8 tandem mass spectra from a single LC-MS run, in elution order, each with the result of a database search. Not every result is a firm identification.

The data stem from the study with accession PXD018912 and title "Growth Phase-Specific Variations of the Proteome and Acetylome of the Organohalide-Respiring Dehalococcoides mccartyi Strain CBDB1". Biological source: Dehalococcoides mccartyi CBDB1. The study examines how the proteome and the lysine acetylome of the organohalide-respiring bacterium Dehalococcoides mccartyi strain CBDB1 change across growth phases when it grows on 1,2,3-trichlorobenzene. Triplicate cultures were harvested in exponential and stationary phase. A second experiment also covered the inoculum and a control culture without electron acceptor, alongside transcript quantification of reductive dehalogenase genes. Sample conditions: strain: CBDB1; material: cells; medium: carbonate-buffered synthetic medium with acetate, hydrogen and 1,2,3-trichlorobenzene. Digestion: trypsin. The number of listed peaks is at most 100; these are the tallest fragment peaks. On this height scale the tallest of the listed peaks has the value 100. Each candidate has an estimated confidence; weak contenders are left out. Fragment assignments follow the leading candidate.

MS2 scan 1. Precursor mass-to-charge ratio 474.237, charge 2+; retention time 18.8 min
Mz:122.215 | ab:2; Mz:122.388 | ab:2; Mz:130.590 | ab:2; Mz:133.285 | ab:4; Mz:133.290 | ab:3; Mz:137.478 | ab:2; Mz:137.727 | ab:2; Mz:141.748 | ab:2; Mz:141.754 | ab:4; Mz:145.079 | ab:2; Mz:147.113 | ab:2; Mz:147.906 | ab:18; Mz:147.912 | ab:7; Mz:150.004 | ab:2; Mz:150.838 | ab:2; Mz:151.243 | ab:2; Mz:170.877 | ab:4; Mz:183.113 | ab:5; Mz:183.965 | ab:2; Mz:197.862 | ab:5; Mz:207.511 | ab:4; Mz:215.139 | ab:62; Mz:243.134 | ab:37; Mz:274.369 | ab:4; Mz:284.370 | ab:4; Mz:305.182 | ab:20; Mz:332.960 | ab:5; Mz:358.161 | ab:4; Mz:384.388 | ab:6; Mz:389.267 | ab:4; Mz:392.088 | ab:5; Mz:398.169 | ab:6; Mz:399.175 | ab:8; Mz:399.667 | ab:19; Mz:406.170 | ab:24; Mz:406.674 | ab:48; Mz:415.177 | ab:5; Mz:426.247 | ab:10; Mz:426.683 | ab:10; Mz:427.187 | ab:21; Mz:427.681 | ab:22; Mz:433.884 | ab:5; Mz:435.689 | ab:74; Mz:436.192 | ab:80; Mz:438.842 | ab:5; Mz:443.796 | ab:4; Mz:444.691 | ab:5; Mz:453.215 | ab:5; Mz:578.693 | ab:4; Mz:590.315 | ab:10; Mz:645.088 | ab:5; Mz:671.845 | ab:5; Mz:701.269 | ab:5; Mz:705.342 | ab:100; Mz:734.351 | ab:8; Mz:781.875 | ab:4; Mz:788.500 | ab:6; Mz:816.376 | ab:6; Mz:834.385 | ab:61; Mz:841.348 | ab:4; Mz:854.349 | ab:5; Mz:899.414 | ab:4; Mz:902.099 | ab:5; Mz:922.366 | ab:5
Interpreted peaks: 147.11 -> y_1 +K, 305.18 -> y_3 +SA, 590.32 -> y_6 +DAV, 705.34 -> y_7 +D, 834.39 -> y_8 +E, 243.13 -> b_2 +LE, 358.16 -> b_3 +D, 816.38 -> y_8-H2O, 215.14 -> a_2
Hits: {"LEDDAVSAK": 0.65}

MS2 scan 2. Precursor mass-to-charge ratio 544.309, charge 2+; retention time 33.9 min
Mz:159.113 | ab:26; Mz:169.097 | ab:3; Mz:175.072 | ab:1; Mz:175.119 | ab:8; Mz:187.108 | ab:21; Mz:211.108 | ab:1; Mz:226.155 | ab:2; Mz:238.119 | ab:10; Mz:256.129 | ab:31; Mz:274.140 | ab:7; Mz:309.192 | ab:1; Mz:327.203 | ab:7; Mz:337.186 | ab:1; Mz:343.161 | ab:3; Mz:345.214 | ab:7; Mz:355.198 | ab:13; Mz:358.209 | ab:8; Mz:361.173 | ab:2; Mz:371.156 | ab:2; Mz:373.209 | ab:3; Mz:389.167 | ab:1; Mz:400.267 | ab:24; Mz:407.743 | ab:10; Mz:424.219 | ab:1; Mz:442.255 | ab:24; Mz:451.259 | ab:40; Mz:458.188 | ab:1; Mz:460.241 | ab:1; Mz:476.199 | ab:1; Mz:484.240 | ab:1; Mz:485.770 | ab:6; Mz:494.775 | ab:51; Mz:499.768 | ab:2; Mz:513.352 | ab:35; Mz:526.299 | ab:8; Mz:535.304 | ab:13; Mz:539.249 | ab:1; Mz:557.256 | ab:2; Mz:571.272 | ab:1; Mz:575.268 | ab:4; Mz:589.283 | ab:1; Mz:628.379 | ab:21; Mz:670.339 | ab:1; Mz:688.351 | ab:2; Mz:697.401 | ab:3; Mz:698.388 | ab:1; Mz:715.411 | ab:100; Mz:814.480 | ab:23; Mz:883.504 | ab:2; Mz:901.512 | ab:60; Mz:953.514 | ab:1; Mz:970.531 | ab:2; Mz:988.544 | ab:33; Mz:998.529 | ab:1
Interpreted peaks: none
Hits: no peptide assigned

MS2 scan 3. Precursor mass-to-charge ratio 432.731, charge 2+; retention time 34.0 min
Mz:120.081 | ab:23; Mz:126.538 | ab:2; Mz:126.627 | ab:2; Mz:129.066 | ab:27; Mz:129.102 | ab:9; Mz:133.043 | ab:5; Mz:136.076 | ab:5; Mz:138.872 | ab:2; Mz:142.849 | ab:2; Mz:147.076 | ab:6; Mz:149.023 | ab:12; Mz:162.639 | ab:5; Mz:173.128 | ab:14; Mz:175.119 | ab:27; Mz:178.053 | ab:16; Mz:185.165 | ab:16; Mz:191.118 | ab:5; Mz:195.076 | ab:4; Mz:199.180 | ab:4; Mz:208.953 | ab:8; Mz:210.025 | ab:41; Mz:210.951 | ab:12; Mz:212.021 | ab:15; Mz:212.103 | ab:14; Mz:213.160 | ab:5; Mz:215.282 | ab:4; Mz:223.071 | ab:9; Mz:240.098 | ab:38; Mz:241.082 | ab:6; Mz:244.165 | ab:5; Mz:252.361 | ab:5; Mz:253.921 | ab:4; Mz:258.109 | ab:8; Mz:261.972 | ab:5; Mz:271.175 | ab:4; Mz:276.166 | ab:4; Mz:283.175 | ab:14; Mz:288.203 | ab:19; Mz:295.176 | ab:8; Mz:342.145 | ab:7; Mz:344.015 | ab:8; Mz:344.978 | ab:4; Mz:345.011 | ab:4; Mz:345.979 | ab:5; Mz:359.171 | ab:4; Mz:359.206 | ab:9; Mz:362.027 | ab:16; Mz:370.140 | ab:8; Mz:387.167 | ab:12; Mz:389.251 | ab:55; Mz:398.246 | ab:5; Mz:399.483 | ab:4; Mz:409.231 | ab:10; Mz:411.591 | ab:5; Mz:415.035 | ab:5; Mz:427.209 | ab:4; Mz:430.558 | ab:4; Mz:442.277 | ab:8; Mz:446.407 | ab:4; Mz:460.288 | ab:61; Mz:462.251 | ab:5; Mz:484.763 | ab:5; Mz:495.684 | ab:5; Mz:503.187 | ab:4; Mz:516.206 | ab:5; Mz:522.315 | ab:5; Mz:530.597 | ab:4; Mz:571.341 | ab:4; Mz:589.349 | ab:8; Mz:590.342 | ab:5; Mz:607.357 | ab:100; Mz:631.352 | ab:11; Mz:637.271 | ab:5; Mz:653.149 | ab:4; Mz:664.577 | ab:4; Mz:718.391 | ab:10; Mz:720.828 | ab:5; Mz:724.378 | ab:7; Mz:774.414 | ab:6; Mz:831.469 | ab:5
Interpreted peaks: 175.12 -> y_1 +R, 288.20 -> y_2 +L, 389.25 -> y_3 +T, 460.29 -> y_4 +A, 607.36 -> y_5 +F, 258.11 -> b_2 +EQ, 271.18 -> y_2-NH3, 442.28 -> y_4-H2O, 589.35 -> y_5-H2O, 295.18 -> y_5-H2O(2+), 718.39 -> y_6-NH3, 359.21 -> y_6-H2O(2+), 240.10 -> b_2-H2O, 241.08 -> b_2-NH3, 387.17 -> b_3-H2O, 120.08 -> imm(F)
Hits: {"EQFATLR": 0.95}
PTMs: none | Bond coverage: 5 of 6 | Order not shown by the fragments: E1-Q2

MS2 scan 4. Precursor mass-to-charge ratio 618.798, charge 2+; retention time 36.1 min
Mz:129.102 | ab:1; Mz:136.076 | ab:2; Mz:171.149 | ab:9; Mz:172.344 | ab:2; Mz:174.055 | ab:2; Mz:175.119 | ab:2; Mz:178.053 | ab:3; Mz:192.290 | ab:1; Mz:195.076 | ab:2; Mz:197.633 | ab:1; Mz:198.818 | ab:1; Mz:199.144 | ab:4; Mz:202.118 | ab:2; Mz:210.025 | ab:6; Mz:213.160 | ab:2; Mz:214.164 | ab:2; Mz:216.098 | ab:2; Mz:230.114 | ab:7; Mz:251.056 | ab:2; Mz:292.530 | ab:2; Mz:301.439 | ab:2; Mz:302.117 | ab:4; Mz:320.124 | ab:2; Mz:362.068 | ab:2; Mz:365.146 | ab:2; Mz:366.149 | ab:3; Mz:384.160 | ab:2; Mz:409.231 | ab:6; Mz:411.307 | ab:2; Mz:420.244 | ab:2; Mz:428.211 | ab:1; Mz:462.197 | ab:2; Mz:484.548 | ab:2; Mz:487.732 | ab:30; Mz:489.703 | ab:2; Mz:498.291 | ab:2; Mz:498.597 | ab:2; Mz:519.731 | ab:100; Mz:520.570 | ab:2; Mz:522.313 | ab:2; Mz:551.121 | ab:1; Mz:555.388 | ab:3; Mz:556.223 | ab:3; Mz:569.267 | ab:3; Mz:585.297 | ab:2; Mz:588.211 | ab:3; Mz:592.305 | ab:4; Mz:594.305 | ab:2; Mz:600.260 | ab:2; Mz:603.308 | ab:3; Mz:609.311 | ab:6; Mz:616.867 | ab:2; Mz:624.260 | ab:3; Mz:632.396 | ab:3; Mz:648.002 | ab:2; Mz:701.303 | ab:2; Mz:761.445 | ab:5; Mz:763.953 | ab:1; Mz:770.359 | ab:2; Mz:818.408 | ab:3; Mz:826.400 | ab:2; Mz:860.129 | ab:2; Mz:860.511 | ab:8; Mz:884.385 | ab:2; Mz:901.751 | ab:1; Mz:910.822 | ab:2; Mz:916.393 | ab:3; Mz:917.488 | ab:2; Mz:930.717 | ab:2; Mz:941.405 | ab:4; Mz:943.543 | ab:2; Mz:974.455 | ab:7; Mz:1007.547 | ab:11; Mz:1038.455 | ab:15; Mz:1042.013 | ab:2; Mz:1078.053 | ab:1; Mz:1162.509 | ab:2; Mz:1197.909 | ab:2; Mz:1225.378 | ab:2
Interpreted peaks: 175.12 -> y_1 +R, 624.26 -> y_5, 884.39 -> y_7 +M(+15.99)L, 941.41 -> y_8 +G, 1038.46 -> y_9 +P, 519.73 -> y_9(2+), 569.27 -> y_10(2+) +V, 199.14 -> b_2 +VV, 974.46 -> y_9-CH4SO, 487.73 -> y_9-CH4SO(2+), 171.15 -> a_2, 302.12 -> int. PGM(+15.99)
Hits: {"VVPGM(+15.99)LM(+15.99)AAC(+57.02)R": 0.70}
Likely also present: TQM(+15.99)VELVTTAK, 2+, precursor 618.83. Ions: 230.11 -> b_2, 420.24 -> y_4, 632.40 -> y_6, 761.45 -> y_7, 860.51 -> y_8, 1007.55 -> y_9

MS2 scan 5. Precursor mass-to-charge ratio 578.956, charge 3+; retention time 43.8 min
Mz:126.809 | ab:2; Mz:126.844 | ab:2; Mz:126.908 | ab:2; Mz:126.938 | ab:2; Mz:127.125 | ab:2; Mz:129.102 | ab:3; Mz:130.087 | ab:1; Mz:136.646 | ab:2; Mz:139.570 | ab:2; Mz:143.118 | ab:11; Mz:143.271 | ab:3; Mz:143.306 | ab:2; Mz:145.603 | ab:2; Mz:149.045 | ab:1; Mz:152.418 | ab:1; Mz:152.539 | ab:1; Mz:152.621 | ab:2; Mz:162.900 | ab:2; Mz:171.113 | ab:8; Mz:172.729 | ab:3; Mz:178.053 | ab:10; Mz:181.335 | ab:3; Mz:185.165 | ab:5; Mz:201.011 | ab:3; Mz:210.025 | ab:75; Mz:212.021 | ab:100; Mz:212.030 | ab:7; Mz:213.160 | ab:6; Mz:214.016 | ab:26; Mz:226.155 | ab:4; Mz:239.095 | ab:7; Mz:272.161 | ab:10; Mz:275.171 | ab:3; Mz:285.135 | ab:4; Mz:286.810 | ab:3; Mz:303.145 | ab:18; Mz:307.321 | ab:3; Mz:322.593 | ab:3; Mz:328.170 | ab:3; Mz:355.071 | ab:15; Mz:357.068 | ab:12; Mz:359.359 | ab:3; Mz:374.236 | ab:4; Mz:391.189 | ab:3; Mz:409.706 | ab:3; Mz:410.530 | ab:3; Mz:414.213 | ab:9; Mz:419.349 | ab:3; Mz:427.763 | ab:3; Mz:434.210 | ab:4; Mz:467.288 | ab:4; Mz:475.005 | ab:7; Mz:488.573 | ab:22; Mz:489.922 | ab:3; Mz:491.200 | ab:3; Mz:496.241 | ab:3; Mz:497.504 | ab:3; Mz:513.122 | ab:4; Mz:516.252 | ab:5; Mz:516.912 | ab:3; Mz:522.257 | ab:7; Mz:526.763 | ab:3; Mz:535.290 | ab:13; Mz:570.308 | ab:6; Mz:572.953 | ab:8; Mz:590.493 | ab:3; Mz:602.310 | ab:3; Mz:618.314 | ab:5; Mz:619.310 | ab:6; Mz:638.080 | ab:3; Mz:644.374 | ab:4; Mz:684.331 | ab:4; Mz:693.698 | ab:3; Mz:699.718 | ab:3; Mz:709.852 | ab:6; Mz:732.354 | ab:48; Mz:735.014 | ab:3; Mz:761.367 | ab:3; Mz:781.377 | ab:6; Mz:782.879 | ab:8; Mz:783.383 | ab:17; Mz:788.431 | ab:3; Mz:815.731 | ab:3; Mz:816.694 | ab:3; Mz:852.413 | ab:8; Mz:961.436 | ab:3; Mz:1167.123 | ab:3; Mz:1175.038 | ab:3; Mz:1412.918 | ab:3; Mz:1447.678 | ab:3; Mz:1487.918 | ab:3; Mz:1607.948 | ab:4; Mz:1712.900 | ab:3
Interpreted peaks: 275.17 -> y_3 +GAK, 374.24 -> y_4 +V, 618.31 -> y_6 +DE, 781.38 -> y_7 +Y, 391.19 -> y_7(2+), 852.41 -> y_8 +A, 619.31 -> y_11(2+) +EKQ, 732.35 -> y_13(2+) +PE, 488.57 -> y_13(3+), 782.88 -> y_14(2+) +T, 522.26 -> y_14(3+), 171.11 -> b_2 +GL, 272.16 -> b_3 +T, 129.10 -> y_1-H2O, 130.09 -> y_1-NH3, 143.12 -> a_2, 572.95 -> prec-H2O(3+)
Hits: {"GLTPEEKQAYDEVGAK": 0.95}
PTMs: none | Bond coverage: 8 of 15 | Order not shown by the fragments: G1-L2, P4-E5, E6-Q8, D11-E12, G14-K16

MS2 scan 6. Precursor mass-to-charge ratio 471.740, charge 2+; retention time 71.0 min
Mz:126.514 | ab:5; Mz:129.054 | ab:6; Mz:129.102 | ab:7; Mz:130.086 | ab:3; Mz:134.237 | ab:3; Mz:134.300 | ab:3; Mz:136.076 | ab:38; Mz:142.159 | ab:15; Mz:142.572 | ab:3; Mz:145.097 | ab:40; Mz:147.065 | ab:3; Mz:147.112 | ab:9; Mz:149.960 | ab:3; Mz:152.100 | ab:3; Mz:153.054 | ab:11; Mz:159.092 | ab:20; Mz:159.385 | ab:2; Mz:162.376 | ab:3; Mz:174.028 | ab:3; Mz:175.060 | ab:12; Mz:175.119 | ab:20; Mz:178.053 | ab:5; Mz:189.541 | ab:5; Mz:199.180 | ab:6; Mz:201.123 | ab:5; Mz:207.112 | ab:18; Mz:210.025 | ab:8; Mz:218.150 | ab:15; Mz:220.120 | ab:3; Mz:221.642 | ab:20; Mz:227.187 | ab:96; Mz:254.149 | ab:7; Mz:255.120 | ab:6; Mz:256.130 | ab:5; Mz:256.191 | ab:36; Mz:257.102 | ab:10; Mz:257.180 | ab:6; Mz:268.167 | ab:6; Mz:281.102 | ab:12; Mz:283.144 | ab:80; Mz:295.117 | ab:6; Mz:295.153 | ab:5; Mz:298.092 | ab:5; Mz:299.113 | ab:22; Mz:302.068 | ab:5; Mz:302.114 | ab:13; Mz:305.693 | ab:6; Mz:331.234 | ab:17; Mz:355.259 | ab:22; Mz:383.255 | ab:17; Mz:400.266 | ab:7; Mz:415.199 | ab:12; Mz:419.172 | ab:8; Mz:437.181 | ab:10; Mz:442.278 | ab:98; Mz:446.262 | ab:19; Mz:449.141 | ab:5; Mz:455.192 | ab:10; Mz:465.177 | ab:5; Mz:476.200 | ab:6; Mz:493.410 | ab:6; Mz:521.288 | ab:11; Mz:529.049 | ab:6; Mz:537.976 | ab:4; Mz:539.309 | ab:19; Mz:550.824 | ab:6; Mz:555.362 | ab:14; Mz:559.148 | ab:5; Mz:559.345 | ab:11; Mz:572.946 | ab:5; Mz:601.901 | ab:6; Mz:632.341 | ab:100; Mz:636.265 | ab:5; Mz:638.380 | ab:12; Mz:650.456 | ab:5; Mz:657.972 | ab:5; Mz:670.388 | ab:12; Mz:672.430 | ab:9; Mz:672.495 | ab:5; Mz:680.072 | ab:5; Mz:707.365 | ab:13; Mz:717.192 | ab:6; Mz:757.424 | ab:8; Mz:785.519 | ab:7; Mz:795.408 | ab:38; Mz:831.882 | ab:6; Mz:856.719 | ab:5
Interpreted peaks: 147.11 -> y_1 +K, 218.15 -> y_2 +A, 331.23 -> y_3 +L, 446.26 -> y_4 +D, 632.34 -> y_5 +W, 795.41 -> y_6 +Y, 129.10 -> y_1-H2O, 130.09 -> y_1-NH3, 201.12 -> y_2-NH3, 283.14 -> a_2, 415.20 -> int. WDL, 465.18 -> int. YWD, 136.08 -> imm(Y), 159.09 -> imm(W)
Hits: {"FYWDLAK": 0.98}
PTMs: none | Bond coverage: 6 of 6 | Order not shown by the fragments: none

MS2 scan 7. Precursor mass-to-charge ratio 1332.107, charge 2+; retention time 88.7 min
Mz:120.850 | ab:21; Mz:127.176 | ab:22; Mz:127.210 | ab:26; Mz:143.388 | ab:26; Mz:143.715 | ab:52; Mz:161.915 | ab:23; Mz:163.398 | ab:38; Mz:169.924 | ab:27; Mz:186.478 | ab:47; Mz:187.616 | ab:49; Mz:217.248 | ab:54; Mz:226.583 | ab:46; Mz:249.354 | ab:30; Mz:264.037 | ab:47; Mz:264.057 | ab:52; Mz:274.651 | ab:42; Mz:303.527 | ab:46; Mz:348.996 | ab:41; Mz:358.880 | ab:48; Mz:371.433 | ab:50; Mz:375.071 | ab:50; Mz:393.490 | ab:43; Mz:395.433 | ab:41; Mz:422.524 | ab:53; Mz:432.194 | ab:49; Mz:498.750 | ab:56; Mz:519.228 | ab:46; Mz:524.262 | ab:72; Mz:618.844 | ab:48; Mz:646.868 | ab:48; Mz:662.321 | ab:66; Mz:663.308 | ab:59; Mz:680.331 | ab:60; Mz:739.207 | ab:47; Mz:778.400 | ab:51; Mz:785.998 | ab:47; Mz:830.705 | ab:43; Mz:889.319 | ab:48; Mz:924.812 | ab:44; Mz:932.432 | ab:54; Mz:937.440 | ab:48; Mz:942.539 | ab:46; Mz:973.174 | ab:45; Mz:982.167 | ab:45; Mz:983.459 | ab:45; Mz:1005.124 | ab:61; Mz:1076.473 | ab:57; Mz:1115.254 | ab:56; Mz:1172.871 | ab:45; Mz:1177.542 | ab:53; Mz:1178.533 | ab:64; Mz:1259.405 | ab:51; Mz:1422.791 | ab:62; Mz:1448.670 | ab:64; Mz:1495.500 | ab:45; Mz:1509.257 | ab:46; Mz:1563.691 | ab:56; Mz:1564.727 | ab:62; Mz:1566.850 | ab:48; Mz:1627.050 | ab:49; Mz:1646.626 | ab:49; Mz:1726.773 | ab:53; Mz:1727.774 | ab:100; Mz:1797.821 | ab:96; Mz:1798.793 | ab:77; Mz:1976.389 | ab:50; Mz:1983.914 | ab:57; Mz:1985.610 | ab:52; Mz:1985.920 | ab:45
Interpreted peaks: 524.26 -> y_3 +YWR, 1076.47 -> y_8, 1177.54 -> y_9 +T, 1448.67 -> y_12 +GTL, 1563.69 -> y_13 +D, 1726.77 -> y_14 +Y, 1797.82 -> y_15 +A, 1983.91 -> y_16 +W, 680.33 -> b_6, 937.44 -> b_8 +WA, 983.46 -> y_16-H2O(2+), 662.32 -> b_6-H2O, 663.31 -> b_6-NH3, 1727.77 -> y_14 isotope
Hits: {"SLTTNYWAYDGTLTNSTSYYWR": 0.90}
PTMs: none | Bond coverage: 8 of 21 | Order not shown by the fragments: S1-Y6, G11-L13, N15-Y19, Y20-R22

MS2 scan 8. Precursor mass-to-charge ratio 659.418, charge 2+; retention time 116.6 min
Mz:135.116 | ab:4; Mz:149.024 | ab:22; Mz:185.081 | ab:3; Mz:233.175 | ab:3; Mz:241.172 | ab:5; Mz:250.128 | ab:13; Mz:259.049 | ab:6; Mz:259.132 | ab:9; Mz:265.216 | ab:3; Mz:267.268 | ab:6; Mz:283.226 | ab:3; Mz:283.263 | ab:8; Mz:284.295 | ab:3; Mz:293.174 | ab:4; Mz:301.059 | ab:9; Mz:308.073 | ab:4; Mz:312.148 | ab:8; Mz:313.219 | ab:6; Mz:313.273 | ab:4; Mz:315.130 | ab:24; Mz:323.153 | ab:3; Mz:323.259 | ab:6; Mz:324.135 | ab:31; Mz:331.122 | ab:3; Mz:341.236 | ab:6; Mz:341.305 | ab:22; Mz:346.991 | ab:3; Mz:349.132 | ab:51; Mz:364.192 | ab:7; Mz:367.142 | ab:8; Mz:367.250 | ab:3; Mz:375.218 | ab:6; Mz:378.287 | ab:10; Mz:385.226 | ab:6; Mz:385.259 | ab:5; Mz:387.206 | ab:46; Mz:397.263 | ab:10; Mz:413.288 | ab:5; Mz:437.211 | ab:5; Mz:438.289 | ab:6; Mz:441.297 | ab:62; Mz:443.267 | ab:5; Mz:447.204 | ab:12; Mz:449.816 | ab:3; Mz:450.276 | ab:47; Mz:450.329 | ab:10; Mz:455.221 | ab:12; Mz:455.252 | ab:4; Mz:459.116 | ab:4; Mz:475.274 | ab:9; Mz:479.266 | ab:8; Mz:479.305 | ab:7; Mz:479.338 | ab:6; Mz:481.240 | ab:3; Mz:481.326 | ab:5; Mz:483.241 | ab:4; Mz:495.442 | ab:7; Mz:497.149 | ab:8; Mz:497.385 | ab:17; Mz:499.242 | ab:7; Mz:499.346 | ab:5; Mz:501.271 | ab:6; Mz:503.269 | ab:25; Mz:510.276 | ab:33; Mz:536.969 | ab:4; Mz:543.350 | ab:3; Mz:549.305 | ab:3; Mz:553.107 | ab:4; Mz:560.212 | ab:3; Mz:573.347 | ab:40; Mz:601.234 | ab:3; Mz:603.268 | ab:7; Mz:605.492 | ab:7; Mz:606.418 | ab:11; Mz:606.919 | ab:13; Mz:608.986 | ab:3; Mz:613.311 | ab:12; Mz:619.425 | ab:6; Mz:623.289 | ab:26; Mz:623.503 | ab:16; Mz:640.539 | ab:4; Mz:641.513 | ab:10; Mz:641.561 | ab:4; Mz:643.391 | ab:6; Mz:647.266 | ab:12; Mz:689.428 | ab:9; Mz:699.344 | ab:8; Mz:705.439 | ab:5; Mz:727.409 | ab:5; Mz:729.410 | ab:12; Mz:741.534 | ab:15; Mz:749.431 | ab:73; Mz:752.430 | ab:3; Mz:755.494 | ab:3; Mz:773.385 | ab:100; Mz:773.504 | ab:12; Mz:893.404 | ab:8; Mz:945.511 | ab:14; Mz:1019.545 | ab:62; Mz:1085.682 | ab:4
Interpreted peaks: none
Hits: unassigned